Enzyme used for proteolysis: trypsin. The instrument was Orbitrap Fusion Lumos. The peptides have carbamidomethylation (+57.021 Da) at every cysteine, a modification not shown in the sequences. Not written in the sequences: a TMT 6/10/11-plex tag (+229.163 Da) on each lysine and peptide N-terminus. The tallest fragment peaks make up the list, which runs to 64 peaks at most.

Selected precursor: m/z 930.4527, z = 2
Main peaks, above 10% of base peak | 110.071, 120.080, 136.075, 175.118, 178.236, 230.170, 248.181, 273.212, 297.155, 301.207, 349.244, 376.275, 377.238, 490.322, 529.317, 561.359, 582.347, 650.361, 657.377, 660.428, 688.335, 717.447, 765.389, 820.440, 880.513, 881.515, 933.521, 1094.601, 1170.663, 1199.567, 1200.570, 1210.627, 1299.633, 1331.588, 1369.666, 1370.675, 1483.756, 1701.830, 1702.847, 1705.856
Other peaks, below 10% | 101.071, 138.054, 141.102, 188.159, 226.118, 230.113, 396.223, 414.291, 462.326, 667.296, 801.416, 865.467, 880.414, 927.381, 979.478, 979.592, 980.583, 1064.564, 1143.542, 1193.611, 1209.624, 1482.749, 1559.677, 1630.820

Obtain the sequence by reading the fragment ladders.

For the precursor at m/z 930.4527 in charge state 2+, the neutral mass is 1858.891 Da.

From a start of water plus a proton (19.018), the y ions read from the C-terminal end:
y1 175.118: +156.100 = R
y? 667.296: +492.178 = a stretch that the mass alone does not identify
y? 927.381: +260.085 = perhaps E + M (order unknown)
y? 1331.588: +404.207 = a stretch that the mass alone does not identify
MH+ minus the last y ion: 528.31 = perhaps L/I + W, after taking off the terminal +229.16 (order unknown)

b ions: N-terminus first, starting mass one proton (1.007):
b1 301.207: +300.200 = A with the terminal +229.16
b2 414.291: +113.084 = L/I
b3 529.317: +115.026 = D
b4 657.377: +128.060 = Q
b5 820.440: +163.063 = Y
b6 933.521: +113.081 = L/I
b7 1064.564: +131.043 = M
b8 1193.611: +129.047 = E

The steps fix ALDQYLME[gap 492.178]R, where a mass stands for residues that they leave open. Mass does not tell L from I, so L stands for either.

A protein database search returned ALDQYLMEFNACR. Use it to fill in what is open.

492.178 = FNAC(+57.02) (calculated 492.179)
Calculated mass 1858.891 Da; observed 1858.891 Da.

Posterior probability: 0.99
Annotation: y1 at 175.118 | y5 at 667.296 | y7 at 927.381 | y10 at 1331.588 | b1 at 301.207 | b2 at 414.291 | b3 at 529.317 | b4 at 657.377 | b5 at 820.440 | b6 at 933.521 | b7 at 1064.564 | b8 at 1193.611 | a1 at 273.212 | immonium Q at 101.071 | immonium F at 120.080 | immonium Y at 136.075 | whole tag at 230.170
Probable second peptide in the scan: FIAVGYVDDTQFVR, 2+, precursor 930.00. Ions: b2 at 490.322 | b3 at 561.359 | y5 at 650.361 | b4 at 660.428 | b5 at 717.447 | y6 at 765.389 | y7 at 880.414 | b6 at 880.513 | y8 at 979.478 | b8 at 1094.601 | y10 at 1199.567 | y12 at 1369.666 | y13 at 1482.749